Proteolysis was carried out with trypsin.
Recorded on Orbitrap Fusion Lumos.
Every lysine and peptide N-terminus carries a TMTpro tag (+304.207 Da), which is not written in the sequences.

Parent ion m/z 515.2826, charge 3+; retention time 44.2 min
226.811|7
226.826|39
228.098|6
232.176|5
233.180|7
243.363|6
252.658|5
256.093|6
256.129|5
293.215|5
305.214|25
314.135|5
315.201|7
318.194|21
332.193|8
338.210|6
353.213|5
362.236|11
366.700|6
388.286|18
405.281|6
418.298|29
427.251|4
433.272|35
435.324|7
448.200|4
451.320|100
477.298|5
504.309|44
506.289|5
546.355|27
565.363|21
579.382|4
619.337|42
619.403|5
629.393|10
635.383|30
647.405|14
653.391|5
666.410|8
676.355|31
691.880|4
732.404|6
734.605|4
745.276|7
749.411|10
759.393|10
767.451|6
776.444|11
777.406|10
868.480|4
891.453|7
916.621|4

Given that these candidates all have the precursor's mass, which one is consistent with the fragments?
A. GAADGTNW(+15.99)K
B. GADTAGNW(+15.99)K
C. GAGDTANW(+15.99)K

The answer is A. Compare the matched b and y ions: 10 for A, 7 for B and 7 for C.

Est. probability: 90%
Interpreted peaks: 305.214 intact tag, 362.236 b1, 405.281 a2, 433.272 b2, 451.320 y1, 504.309 b3, 619.337 b4, 635.383 y2-H2O, 653.391 y2, 676.355 b5, 749.411 a6, 759.393 b6-H2O, 777.406 b6, 868.480 y4, 891.453 b7